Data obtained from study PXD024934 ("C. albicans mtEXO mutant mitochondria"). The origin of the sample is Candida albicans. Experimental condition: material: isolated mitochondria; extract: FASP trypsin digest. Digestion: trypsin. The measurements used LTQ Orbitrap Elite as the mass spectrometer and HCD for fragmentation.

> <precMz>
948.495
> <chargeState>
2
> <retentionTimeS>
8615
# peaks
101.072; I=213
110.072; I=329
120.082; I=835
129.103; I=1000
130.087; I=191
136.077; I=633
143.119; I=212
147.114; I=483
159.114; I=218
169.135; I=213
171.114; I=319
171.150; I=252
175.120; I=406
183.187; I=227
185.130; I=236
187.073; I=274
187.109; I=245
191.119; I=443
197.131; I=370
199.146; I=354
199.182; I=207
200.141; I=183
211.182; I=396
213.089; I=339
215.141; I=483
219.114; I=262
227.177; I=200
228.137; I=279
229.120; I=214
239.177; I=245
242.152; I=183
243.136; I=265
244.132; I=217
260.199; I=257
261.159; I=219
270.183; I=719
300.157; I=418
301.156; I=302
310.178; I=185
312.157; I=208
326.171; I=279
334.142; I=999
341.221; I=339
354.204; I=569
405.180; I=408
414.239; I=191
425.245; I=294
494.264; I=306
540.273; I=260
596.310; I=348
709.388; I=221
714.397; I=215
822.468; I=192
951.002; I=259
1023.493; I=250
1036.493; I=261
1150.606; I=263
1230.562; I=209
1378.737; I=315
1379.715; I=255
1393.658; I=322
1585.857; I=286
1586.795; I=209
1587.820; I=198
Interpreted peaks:
101.072: imm Q
120.082: imm F
129.103: y1-H2O
130.087: y1-NH3
136.077: imm Y
147.114: y1
191.119: a2
219.114: b2
300.157: internal-DAI
334.142: b3
405.180: b4
596.310: y5
709.388: y6
822.468: y7
1150.606: y10
1378.737: y12
Top candidate: AFDAIDINDVILGQYTK - 98%
Modified residues: none; Formula: C86H134N20O28; Monoisotopic mass: 1894.9676 Da; Cleavages seen: 9 of 16; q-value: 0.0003; From protein: Glucose-6-phosphate 1-dehydrogenase (ZWF1, A0A1D8PEG2); Species: Candida albicans; Order not fixed by the main ion series: A1-F2, D6-I7, N8-V10, G13-T16